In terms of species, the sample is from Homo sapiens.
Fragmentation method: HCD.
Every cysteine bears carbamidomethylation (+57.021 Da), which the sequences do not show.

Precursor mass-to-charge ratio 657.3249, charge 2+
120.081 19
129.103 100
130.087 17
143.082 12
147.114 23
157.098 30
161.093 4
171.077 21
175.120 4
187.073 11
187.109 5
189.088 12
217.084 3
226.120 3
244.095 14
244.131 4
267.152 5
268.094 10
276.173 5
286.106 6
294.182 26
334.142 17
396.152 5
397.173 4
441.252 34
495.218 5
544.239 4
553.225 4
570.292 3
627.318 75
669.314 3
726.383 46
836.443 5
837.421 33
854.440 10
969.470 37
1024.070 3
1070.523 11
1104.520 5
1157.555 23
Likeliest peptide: GVSTDQVGEFFK
Confidence in the match: 0.99
Could also be: none found
Mass error: +4.0 ppm | Matched intensity: 89%
Fragment assignments:
120.081	immonium F
129.103	a2
130.087	y1-NH3
147.114	y1
157.098	b2
161.093	internal-ST-CO
171.077	internal-ST-H2O
187.073	internal-GE
187.109	internal-VS
189.088	internal-ST
217.084	internal-TD
226.120	b3-H2O
244.095	internal-DQ
244.131	b3
276.173	y2-H2O
294.182	y2
334.142	internal-GEF
441.252	y3
570.292	y4
627.318	y5
726.383	y6
836.443	y7-H2O
837.421	y7-NH3
854.440	y7
969.470	y8
1070.523	y9
1157.555	y10